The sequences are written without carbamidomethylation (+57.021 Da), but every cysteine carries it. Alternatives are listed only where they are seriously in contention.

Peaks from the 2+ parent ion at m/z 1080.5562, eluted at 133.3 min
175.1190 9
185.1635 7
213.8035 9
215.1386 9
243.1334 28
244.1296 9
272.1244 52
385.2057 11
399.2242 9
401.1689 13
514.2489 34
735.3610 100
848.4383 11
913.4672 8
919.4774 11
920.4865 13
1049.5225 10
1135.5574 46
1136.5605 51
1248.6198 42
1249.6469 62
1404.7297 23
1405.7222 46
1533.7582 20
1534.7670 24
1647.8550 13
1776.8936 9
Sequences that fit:
1. DGVIEIEGVISEALPNAMFR	99%
Elemental formula: C95H154N24O31S
Calculated monoisotopic mass: 2159.0933 Da
Mass error: +2.1 ppm
Explained intensity: 74%
Bonds covered: 11 of 19
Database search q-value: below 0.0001
Protein match: Translation initiation factor IF-1 (infA, A0ACD4B4R9)
Marked peaks:
y1: 175.1190
int(IE-CO): 215.1386
int(IE): 243.1334
a3: 244.1296
b3: 272.1244
b4: 385.2057
int(GVIE): 399.2242
b5: 514.2489
y6: 735.3610
y7: 848.4383
y8: 919.4774
y8 M+1: 920.4865
y10: 1135.5574
y10 M+1: 1136.5605
y11: 1248.6198
y13: 1404.7297
y14: 1533.7582
y14 M+1: 1534.7670

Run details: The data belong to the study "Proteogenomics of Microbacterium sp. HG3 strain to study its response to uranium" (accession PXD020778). This one is from Microbacterium sp. Sample conditions: strain: HG3. The sample was digested using trypsin. Mass spectrometer used: Q Exactive HF.